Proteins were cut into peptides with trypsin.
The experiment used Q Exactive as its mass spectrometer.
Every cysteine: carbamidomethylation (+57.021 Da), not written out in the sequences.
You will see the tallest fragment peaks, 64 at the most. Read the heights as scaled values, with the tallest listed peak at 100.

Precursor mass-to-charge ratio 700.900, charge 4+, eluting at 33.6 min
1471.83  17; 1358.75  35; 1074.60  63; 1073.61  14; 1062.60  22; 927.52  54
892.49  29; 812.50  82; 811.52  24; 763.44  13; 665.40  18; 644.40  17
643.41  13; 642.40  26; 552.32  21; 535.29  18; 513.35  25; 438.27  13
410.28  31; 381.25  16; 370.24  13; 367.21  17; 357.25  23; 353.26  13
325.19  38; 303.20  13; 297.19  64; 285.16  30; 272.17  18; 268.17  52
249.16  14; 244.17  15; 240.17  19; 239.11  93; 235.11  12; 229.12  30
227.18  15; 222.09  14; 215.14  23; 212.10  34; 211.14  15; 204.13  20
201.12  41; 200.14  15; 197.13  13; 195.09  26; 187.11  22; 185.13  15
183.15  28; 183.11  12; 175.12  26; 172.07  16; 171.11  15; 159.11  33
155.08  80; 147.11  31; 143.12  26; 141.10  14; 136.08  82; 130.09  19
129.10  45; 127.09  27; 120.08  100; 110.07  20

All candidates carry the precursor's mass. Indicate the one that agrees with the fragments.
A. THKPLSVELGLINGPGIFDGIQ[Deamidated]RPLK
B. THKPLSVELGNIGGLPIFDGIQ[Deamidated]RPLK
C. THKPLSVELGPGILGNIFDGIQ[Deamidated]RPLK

C - THKPLSVELGPGILGNIFDGIQ[Deamidated]RPLK. b and y ions matched in the spectrum: 12 for A, 12 for B and 14 for C.

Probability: 98%
Ions assigned:
110.07  imm H
120.08  imm F
129.10  y1-H2O
130.09  y1-NH3
147.11  y1
212.10  internal-GPG
239.11  b2
268.17  internal-LGP
285.16  internal-LGN
325.19  internal-LGPG
357.25  y3
367.21  b3
381.25  internal-PGIL
438.27  internal-PGILG
513.35  y4
552.32  internal-PGILGN
642.40  y5
763.44  b7
812.50  y7
892.49  b8
927.52  y8
1062.60  b10
1074.60  y9
1358.75  y12
1471.83  y13